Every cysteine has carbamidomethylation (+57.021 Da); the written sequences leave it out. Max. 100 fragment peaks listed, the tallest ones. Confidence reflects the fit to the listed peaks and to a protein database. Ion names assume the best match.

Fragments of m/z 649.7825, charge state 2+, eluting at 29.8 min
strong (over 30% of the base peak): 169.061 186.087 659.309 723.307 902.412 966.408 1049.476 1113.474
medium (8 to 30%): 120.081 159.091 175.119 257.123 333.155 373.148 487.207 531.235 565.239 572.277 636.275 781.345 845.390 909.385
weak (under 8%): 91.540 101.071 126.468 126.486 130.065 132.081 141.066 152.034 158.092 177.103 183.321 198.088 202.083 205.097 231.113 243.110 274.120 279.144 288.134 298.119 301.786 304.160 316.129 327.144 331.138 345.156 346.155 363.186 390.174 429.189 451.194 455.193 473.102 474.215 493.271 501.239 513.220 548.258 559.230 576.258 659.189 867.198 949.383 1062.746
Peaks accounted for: 175.119 y(1) +R, 304.160 y(2) +E, 451.194 y(3) +M(+15.99), 565.239 y(4) +N, 636.275 y(5) +A, 723.307 y(6) +S, 909.385 y(7) +W, 455.193 y(7)++, 966.408 y(8) +G, 1113.474 y(9) +F, 186.087 b(2) +GQ, 333.155 b(3) +F, 390.174 b(4) +G, 576.258 b(5) +W, 501.239 y(4)-CH4SO, 572.277 y(5)-CH4SO, 659.309 y(6)-CH4SO, 845.390 y(7)-CH4SO, 902.412 y(8)-CH4SO, 949.383 y(8)-NH3, 1049.476 y(9)-CH4SO, 169.061 b(2)-NH3, 316.129 b(3)-NH3, 373.148 b(4)-NH3, 559.230 b(5)-NH3, 158.092 a(2), 548.258 a(5), 177.103 int FG-CO, 205.097 int FG, 274.120 int WS, 327.144 int WSA-H2O, 331.138 int GWS, 345.156 int WSA, 101.071 Q immonium, 120.081 F immonium, 159.091 W immonium
Sequence: GQFGWSANM(+15.99)ER (confidence 99%)
Precursor error: -0.4 ppm
Explained intensity: 87%
Cleavages seen: 9 of 10
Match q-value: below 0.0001
Protein match: Histidine kinase/HSP90-like ATPase domain-containing protein (SMACR_04445, A0A8S8ZWW4)
Neutral mass: 1297.550 Da
Peptide ends: one end was not made by the enzyme

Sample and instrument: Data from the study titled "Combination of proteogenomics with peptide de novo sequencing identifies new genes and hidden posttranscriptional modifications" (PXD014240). Derived from Sordaria macrospora. Protease used: trypsin.